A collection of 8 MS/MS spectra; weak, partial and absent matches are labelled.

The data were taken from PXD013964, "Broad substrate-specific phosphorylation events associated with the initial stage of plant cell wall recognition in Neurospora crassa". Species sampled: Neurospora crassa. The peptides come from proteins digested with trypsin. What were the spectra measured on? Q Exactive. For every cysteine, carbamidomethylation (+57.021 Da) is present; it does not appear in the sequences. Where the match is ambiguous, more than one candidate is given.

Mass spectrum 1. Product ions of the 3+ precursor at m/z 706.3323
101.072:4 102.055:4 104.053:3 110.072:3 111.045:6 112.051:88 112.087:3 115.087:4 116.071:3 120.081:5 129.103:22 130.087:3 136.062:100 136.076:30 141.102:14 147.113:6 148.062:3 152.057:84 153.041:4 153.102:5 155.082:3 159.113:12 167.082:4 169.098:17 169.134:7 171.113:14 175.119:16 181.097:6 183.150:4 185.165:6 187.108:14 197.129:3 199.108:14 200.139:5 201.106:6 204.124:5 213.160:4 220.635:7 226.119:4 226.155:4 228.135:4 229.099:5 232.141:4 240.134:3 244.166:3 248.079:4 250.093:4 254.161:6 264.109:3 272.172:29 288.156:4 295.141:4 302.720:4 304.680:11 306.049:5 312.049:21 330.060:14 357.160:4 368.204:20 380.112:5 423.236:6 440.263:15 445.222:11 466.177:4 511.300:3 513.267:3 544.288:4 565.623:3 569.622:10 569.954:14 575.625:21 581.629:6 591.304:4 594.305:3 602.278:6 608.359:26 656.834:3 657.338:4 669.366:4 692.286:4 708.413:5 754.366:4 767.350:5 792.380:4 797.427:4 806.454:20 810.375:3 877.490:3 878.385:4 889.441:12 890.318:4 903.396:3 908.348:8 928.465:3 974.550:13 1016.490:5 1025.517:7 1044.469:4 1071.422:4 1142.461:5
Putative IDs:
1) RGAT(+79.97)PESEYAPAPTPAPPAR via the M+1 peak (90%)
Formula: C89H139N26O32P
Matched peaks:
175.119,y1
440.263,y4
220.635,y4++
511.300,y5
608.359,y6
304.680,y6++
806.454,y8
877.490,y9
974.550,y10
466.177,b4
692.286,b6
908.348,b8
1071.422,b9
1142.461,b10
423.236,y4-NH3
368.204,b4-H3PO4
594.305,b6-H3PO4
810.375,b8-H3PO4
1044.469,b10-H3PO4
754.366,b15-H3PO4++
878.385,b17-H2O++
240.134,int(APA)
102.055,E immonium
112.087,R-NH3 immonium
136.076,Y immonium

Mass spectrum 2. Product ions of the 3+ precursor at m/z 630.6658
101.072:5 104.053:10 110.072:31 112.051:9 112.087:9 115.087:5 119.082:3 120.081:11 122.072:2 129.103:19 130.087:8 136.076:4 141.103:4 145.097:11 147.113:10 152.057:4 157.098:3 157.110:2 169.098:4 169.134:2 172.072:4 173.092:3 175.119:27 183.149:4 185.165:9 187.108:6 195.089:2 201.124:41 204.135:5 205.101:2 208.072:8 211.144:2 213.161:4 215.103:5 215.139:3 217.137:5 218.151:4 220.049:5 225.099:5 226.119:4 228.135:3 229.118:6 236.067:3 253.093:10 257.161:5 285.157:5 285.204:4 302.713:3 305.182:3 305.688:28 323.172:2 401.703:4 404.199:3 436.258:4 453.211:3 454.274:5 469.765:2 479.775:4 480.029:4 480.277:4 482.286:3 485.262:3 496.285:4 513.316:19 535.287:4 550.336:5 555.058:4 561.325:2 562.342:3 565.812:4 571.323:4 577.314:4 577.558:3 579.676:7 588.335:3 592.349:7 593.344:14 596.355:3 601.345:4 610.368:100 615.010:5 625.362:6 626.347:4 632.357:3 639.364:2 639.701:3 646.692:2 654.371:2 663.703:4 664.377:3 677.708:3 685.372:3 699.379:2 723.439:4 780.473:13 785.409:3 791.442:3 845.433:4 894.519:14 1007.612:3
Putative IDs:
1) RKSQAT(+79.97)MLNGLPPQLR (50%)
2) RKS(+79.97)QATMLNGLPPQLR (45%)
The site of the modification is ambiguous.
Taxon: Neurospora crassa
Matched peaks (first sequence):
175.119,y1
513.316,y4
257.161,y4++
610.368,y5
305.688,y5++
780.473,y7
894.519,y8
285.204,b2
157.110,y1-H2O
496.285,y4-NH3
593.344,y5-NH3
482.286,b4-H2O
654.371,b6-H3PO4
785.409,b7-H3PO4
535.287,b10-H3PO4++
285.157,int(LNG)
323.172,int(PPQ)
436.258,int(LPPQ)
101.072,Q immonium
104.053,M immonium
112.087,R-NH3 immonium

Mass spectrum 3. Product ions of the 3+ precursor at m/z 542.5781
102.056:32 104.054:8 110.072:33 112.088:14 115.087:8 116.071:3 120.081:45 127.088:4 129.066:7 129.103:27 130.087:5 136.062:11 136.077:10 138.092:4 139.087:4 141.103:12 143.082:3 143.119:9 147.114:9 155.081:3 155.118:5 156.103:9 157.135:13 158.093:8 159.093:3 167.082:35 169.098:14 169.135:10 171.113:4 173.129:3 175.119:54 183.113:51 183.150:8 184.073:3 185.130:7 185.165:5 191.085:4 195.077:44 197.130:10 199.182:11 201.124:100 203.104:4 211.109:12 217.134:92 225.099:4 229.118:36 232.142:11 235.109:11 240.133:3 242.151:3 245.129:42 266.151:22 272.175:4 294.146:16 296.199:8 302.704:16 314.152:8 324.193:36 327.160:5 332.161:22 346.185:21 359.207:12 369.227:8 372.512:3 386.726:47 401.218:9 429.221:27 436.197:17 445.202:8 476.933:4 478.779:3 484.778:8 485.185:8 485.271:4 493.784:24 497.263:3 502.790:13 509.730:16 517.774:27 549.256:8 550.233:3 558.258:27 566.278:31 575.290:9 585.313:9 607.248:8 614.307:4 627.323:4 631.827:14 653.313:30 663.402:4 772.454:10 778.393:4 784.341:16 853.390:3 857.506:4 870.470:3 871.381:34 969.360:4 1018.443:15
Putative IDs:
1) EVLAPFSMSHT(+79.97)NGR (90%)
2) EVLAPFSMS(+79.97)HTNGR (5%)
The site of the modification is ambiguous.
Formula: C66H105N20O24PS
Precursor mass error: +3.4 ppm
Taxon: Neurospora crassa
Matched peaks (first sequence):
175.119,y1
232.142,y2
346.185,y3
969.360,y8
485.185,y8++
607.248,y10++
229.118,b2
158.093,y1-NH3
429.221,y4-H3PO4
566.278,y5-H3PO4
653.313,y6-H3PO4
327.160,y6-H3PO4++
784.341,y7-H3PO4
871.381,y8-H3PO4
436.197,y8-H3PO4++
1018.443,y9-H3PO4
509.730,y9-H3PO4++
558.258,y10-H3PO4++
211.109,b2-H2O
324.193,b3-H2O
102.056,a1
201.124,a2
141.103,int(AP-CO)
157.135,int(LA-CO)
169.098,int(AP)
185.130,int(LA)
217.134,int(PF-CO)
225.099,int(SH)
235.109,int(FS)
245.129,int(PF)
314.152,int(PFS-H2O)
332.161,int(PFS)
550.233,int(PFSMS)
104.054,M immonium
110.072,H immonium
112.088,R-NH3 immonium
120.081,F immonium

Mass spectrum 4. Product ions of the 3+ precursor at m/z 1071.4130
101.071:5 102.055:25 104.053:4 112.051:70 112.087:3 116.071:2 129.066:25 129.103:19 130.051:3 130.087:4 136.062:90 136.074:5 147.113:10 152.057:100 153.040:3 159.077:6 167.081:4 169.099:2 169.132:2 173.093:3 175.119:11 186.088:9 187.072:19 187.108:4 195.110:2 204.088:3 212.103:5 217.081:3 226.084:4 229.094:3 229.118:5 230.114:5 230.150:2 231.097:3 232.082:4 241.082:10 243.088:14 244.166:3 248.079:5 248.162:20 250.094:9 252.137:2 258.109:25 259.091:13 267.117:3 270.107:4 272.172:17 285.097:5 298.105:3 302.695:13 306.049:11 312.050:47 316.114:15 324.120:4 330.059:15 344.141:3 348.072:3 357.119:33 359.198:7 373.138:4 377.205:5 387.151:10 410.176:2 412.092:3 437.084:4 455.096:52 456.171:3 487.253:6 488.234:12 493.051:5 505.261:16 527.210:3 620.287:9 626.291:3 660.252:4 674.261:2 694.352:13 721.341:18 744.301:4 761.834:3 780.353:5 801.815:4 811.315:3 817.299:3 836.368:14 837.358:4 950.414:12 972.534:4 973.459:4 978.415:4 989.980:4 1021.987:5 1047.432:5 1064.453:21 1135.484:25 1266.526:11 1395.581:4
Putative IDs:
1) AGEEGTDT(+79.97)PRAT(+79.97)QEDVEMANNDTDQETK (85%)
2) AGEEGT(+79.97)DT(+79.97)PRATQEDVEMANNDTDQETK (10%)
The site of the modification is ambiguous.
Formula: C119H192N36O62P2S
Precursor mass error: -0.1 ppm
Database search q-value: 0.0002
Taxon: Neurospora crassa
Matched peaks (first sequence):
147.113,y1
248.162,y2
377.205,y3
505.261,y4
620.287,y5
721.341,y6
836.368,y7
950.414,y8
1064.453,y9
1135.484,y10
1266.526,y11
1395.581,y12
129.066,b2
258.109,b3
387.151,b4
660.252,b7
129.103,y1-H2O
130.087,y1-NH3
230.150,y2-H2O
116.071,y2-NH3++
359.198,y3-H2O
487.253,y4-H2O
488.234,y4-NH3
410.176,y7-NH3++
1047.432,y9-NH3
527.210,b6-H2O
101.071,a2
230.114,a3
298.105,int(GEE-H2O)
316.114,int(GEE)
373.138,int(QED)
102.055,E immonium
104.053,M immonium
112.087,R-NH3 immonium

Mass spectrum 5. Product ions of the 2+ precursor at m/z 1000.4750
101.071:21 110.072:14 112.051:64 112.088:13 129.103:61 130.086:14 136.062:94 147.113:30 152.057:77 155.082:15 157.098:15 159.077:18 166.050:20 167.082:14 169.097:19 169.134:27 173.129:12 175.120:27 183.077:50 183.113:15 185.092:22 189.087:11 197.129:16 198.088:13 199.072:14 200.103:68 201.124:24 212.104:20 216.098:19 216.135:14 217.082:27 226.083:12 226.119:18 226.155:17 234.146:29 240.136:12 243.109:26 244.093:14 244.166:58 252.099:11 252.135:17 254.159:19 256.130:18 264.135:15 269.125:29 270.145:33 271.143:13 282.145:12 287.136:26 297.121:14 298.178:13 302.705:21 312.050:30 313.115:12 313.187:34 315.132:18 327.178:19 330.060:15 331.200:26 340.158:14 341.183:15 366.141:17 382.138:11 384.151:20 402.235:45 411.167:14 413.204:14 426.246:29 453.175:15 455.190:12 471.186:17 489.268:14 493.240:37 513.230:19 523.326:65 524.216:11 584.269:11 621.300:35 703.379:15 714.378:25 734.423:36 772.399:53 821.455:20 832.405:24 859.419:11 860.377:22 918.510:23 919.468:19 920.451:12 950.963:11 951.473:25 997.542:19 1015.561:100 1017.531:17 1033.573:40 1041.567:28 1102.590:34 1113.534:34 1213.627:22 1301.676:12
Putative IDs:
1) LSSANGAAQSPPSPNPIS(+79.97)PK (99%)
Formula: C82H135N24O32P
Precursor mass error: -2.9 ppm
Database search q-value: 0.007
Taxon: Neurospora crassa
Matched peaks:
147.113,y1
244.166,y2
411.167,y3
621.300,y5
832.405,y7
1113.534,y10
201.124,b2
129.103,y1-H2O
130.086,y1-NH3
226.155,y2-H2O
313.187,y3-H3PO4
523.326,y5-H3PO4
734.423,y7-H3PO4
821.455,y8-H3PO4
918.510,y9-H3PO4
1015.561,y10-H3PO4
1102.590,y11-H3PO4
1301.676,y13-H3PO4
772.399,y16-H3PO4++
183.113,b2-H2O
270.145,b3-H2O
341.183,b4-H2O
513.230,b6-NH3
584.269,b7-NH3
173.129,a2
200.103,int(GAA)
243.109,int(ANG)
264.135,int(SPP-H2O)
269.125,int(AQS-H2O)
271.143,int(AAQ)
282.145,int(SPP)
287.136,int(AQS)
493.240,int(PPSPN)
101.071,Q immonium

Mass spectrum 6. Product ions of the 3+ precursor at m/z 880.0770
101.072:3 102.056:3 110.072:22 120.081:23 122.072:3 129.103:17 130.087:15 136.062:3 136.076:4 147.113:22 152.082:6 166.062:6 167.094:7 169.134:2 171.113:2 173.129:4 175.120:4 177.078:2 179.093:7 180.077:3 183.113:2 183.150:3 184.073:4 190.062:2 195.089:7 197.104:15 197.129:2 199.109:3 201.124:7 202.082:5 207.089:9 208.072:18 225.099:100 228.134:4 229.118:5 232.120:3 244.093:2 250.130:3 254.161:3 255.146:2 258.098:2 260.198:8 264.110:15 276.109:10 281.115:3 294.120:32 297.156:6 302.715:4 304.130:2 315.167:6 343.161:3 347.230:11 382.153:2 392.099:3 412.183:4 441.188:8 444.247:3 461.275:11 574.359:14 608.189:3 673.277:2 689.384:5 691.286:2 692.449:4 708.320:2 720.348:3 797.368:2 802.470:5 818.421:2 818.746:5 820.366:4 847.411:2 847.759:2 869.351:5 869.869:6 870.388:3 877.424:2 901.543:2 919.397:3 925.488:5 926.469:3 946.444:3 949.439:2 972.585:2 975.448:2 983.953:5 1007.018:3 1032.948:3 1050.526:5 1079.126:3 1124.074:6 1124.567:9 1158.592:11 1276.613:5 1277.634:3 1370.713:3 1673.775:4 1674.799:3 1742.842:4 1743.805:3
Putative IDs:
1) SHS(+79.97)FSYPRPEPENEVLDINSIK (99%)
Formula: C113H173N30O41P
Precursor mass error: -0.8 ppm
Taxon: Neurospora crassa
Matched peaks:
147.113,y1
260.198,y2
347.230,y3
461.275,y4
574.359,y5
689.384,y6
802.470,y7
901.543,y8
1370.713,y12
925.488,y16++
1007.018,y17++
1050.526,y18++
1124.074,y19++
225.099,b2
392.099,b3
869.351,b14++
1032.948,b17++
129.103,y1-H2O
130.087,y1-NH3
444.247,y4-NH3
1158.592,y20-H3PO4++
207.089,b2-H2O
294.120,b3-H3PO4
441.188,b4-H3PO4
608.189,b5-H2O
691.286,b6-H3PO4
820.366,b14-H3PO4++
983.953,b17-H3PO4++
197.104,a2
847.411,precursor-H3PO4+++
173.129,int(SI-CO)
183.113,int(SI-H2O)
184.073,int(NS-H2O)
201.124,int(SI)
202.082,int(NS)
228.134,int(IN)
229.118,int(EV)
244.093,int(EN)
254.161,int(PR)
297.156,int(INS-H2O)
315.167,int(INS)
343.161,int(NEV)
102.056,E immonium
110.072,H immonium
120.081,F immonium
136.076,Y immonium
1124.567,y19++ iso1

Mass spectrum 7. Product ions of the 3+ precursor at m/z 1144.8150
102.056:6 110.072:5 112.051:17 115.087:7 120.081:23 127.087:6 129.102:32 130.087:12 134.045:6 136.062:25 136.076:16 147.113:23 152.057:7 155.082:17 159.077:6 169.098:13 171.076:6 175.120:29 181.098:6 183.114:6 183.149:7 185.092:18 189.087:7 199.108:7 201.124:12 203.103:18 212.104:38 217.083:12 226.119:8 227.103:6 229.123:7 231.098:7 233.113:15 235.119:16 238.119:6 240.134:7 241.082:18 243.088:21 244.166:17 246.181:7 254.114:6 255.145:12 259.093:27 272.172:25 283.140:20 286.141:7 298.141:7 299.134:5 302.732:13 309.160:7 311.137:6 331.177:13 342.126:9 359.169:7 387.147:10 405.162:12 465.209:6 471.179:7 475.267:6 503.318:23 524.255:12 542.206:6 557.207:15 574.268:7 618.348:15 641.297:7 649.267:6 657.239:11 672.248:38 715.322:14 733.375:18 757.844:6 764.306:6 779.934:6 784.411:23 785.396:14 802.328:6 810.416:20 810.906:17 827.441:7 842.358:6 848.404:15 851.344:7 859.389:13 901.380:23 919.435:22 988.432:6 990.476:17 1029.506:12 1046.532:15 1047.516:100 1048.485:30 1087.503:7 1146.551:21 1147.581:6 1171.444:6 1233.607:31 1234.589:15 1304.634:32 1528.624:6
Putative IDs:
1) TEPHS(+79.97)GNVS(+79.97)EAGDLASTTDVASVGAADDDKEVK (90%)
Formula: C133H216N38O64P2
Precursor mass error: -1.7 ppm
Taxon: Neurospora crassa
Matched peaks:
147.113,y1
246.181,y2
503.318,y4
618.348,y5
733.375,y6
848.404,y7
919.435,y8
990.476,y9
1047.516,y10
524.255,y10++
1146.551,y11
1233.607,y12
1304.634,y13
231.098,b2
465.209,b4
129.102,y1-H2O
130.087,y1-NH3
1171.444,b11-H3PO4
672.248,b13-H3PO4++
764.306,b15-H3PO4++
203.103,a2
286.141,int(GDL)
405.162,int(STTD)
102.056,E immonium
110.072,H immonium

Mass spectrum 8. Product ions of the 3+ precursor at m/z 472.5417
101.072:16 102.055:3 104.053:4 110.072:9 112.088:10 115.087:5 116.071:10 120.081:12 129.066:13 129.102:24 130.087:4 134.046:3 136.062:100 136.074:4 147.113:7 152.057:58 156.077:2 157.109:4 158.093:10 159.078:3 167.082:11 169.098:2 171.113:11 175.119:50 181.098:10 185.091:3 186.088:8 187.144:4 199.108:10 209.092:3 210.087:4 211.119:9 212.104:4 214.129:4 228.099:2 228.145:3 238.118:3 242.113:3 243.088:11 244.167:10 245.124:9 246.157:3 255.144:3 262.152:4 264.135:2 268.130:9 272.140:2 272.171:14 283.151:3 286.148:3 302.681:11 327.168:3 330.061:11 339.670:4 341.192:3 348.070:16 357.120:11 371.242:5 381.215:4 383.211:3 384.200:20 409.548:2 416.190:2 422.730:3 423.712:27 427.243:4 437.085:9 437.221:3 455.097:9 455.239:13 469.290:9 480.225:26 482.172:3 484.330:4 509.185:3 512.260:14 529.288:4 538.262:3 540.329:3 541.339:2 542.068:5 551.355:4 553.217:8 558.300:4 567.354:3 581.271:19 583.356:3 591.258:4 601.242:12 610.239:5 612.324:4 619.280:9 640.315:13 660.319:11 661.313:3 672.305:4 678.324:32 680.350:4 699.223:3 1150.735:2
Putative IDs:
1) RGS(+79.97)TAGQPTSMSR (80%)
2) RGST(+79.97)AGQPTSMSR (15%)
The site of the modification is ambiguous.
Taxon: Neurospora crassa
Matched peaks (first sequence):
175.119,y1
262.152,y2
480.225,y4
581.271,y5
678.324,y6
339.670,y6++
214.129,b2
482.172,b4
553.217,b5
610.239,b6
157.109,y1-H2O
158.093,y1-NH3
245.124,y2-NH3
660.319,y6-H2O
283.151,b3-H3PO4
384.200,b4-H3PO4
455.239,b5-H3PO4
512.260,b6-H3PO4
640.315,b7-H3PO4
327.168,int(QPT)
101.072,Q immonium
104.053,M immonium
112.088,R-NH3 immonium